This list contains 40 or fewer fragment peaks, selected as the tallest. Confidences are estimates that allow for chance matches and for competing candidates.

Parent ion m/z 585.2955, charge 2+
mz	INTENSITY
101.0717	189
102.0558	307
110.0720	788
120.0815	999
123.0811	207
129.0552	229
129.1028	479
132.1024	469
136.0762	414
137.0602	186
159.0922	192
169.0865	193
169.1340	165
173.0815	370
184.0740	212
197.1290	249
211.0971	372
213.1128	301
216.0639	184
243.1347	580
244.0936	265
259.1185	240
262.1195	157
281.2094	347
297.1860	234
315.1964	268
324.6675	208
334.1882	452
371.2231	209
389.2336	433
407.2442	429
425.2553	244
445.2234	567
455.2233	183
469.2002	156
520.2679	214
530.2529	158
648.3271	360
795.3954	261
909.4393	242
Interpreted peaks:
ion	m/z
y1	132.1024
b2	197.1290
b3	334.1882
b4	520.2679
b5	648.3271
b5++	324.6675
b6	795.3954
b7	909.4393
b7++	455.2233
y2-H2O	243.1347
a2	169.1340
internal NE	244.0936
internal FN	262.1195
imm(Q)	101.0717
imm(E)	102.0558
imm(H)	110.0720
imm(F)	120.0815
imm(W)	159.0922
Proposed sequence: PVHWQFNEL [secure, 99%]
Elemental formula: C56H76N14O14
Intensity explained: 49%
Backbone bonds with an ion: 7 of 8
Protein match: SPARC-like protein 1 (Sparcl1, P70663)
Protein's organism: Mus musculus

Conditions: Sample organism: Mus musculus. The sample: material: brain; strain: C57BL/KS; genotype: Lepr db/+; health: lean control; time: age 15 weeks. The analysis was done without digesting the sample with a protease. Fragmentation was carried out by HCD.